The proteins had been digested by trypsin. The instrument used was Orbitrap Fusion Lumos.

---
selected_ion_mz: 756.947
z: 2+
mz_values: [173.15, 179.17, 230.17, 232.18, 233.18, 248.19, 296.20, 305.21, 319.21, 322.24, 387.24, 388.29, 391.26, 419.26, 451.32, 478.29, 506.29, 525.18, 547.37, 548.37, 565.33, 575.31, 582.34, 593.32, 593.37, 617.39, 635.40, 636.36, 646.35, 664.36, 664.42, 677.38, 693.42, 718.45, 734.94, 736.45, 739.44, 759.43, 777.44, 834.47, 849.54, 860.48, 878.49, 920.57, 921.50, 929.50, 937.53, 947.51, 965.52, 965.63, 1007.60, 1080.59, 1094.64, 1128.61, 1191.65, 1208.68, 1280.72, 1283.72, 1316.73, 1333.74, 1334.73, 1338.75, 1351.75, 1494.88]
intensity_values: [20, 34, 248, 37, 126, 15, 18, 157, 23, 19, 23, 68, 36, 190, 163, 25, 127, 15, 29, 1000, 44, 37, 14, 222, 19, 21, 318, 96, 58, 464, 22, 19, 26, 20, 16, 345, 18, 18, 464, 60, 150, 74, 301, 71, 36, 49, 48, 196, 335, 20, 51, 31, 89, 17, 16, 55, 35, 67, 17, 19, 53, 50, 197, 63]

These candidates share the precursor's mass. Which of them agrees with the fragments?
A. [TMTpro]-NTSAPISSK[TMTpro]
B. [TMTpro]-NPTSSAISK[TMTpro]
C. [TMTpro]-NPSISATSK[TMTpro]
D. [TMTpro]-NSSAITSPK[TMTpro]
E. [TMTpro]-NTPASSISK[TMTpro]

D ([TMTpro]-NSSAITSPK[TMTpro]).

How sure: 0.99
Marked peaks:
305.21,tag ion
391.26,a1
419.26,b1
451.32,y1
478.29,a2
506.29,b2
548.37,y2
565.33,a3
575.31,b3-H2O
593.32,b3
617.39,y3-H2O
635.40,y3
636.36,a4
646.35,b4-H2O
664.36,b4
718.45,y4-H2O
736.45,y4
759.43,b5-H2O
777.44,b5
849.54,y5
860.48,b6-H2O
878.49,b6
920.57,y6
937.53,a7
947.51,b7-H2O
965.52,b7
1007.60,y7
1094.64,y8